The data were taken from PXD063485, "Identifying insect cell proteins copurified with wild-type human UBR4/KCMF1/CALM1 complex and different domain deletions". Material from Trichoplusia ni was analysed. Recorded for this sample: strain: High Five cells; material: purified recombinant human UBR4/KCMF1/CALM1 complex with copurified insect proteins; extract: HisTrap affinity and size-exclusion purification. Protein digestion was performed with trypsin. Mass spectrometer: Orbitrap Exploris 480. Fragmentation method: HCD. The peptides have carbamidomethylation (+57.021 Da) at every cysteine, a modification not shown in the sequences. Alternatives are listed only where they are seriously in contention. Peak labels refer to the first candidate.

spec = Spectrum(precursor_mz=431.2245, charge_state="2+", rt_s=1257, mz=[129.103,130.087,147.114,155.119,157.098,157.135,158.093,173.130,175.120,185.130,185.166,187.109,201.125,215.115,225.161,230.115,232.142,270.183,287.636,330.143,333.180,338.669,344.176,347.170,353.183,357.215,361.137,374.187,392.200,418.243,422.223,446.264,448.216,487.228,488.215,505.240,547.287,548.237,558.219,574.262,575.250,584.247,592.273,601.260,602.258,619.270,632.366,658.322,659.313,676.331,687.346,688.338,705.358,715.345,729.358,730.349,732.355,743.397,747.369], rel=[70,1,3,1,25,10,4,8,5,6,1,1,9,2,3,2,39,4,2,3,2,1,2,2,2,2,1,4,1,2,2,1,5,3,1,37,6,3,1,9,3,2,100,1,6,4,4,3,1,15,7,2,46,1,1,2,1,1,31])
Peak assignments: y1 = 175.12, y2 = 232.14, y3 = 347.17, y4 = 448.22, y5 = 505.24, y6 = 592.27, y7 = 705.36, y7^2 = 353.18, b2 = 157.10, b3 = 270.18, b4 = 357.22, y1-NH3 = 158.09, y2-NH3 = 215.12, y3-NH3 = 330.14, y5-H2O = 487.23, y5-NH3 = 488.22, y6-H2O = 574.26, y6-NH3 = 575.25, y6-H2O^2 = 287.64, y7-H2O = 687.35, y7-NH3 = 688.34, y7-H2O^2 = 344.18, a2 = 129.10, p-H2O^2 = 422.22, int. LS-CO = 173.13, int. LS = 201.13, int. SGTD = 361.14
Candidate: GVLSGTDGR (99%)
Chemical formula: C34H60N12O14
Mass error: -0.9 ppm
Bond coverage: 7 of 8
Protein match: Protein 4.1 homolog isoform X1 (LOC113494423, A0A7E5VJS5)
Taxon: Trichoplusia ni
Measured neutral mass: 860.434 Da
Stretches of unproven order: G1-V2